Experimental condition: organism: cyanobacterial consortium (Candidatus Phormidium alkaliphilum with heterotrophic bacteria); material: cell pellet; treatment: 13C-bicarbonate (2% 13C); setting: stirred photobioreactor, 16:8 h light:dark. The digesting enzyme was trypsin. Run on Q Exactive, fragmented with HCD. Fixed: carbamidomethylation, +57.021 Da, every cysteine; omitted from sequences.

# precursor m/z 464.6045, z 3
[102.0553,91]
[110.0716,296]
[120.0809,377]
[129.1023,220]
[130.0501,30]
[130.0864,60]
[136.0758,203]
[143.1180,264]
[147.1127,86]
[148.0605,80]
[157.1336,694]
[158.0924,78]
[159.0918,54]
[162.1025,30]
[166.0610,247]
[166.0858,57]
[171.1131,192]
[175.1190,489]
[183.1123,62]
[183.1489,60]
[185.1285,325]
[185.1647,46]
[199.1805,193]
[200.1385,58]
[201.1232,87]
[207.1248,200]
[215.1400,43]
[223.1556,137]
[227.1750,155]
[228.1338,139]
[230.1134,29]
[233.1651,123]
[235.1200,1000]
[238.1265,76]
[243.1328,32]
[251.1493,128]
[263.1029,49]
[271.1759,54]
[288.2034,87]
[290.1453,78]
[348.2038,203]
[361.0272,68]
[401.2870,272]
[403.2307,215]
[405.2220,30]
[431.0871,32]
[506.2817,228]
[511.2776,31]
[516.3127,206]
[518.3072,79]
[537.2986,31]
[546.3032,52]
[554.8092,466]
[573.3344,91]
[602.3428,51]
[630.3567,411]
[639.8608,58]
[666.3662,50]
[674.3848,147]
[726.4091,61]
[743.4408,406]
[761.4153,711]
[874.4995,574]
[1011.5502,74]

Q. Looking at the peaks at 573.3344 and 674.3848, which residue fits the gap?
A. The peaks are 101.0504 apart, matching threonine (T) with residue mass 101.0477.

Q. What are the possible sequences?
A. LGIPHISTGDILR
Estimated confidence: almost certain, 99%
Runners-up: none found

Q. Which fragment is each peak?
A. 761.4153 = y7, 874.4995 = y8, 175.1190 = y1, 554.8092 = y10(2+), 110.0716 = immonium H, 401.2870 = y3, 143.1180 = a2, 506.2817 = y9(2+), 516.3127 = y4, 348.2038 = int. IPH, 171.1131 = b2, 674.3848 = y6, 573.3344 = y5, 288.2034 = y2, 518.3072 = b5, 158.0924 = y1-NH3, 1011.5502 = y9, 639.8608 = y12(2+), 271.1759 = y2-NH3, 602.3428 = y11-H2O(2+), 405.2220 = int. GIPH

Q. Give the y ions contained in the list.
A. y1, y2, y3, y4, y5, y6, y7, y8, y9, y10 and y12.

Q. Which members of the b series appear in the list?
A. b2 and b5.

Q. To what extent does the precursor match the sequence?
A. With a calculated m/z of 464.6050, the error comes to -1.1 ppm.